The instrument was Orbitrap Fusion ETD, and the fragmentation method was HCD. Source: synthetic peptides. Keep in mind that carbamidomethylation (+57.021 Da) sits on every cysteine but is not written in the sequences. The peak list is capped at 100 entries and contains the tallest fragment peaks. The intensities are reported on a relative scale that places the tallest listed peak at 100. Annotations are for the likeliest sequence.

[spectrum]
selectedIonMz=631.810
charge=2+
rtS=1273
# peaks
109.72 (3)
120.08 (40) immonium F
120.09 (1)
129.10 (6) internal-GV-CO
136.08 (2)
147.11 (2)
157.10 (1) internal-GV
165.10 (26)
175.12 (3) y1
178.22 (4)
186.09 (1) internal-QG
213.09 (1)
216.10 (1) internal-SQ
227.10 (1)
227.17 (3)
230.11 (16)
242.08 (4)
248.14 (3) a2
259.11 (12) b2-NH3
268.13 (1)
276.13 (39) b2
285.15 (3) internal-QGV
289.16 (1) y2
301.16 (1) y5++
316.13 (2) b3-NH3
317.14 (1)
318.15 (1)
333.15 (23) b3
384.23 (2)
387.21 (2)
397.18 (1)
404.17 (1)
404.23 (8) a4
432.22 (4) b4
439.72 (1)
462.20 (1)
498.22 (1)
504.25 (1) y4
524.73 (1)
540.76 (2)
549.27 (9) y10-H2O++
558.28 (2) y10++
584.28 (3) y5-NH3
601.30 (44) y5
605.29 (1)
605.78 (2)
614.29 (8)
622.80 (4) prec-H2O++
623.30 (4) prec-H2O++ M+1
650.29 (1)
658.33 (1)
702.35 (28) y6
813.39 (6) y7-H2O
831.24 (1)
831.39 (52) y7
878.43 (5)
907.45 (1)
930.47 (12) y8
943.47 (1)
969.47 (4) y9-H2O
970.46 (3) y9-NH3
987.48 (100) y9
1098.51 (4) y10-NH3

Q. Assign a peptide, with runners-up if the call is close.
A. FQGVETPSQNR
Chance of being right: 0.99

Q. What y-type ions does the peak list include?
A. y1, y2, y4, y5, y6, y7, y8, y9 and y10.

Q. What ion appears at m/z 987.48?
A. The ion at m/z 987.48 is y9, corresponding to the last 9 residues (GVETPSQNR), charge 1+.

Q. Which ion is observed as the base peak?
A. The peak at m/z 987.48 is the ion y9, which here means the last 9 residues (GVETPSQNR), charge 1+.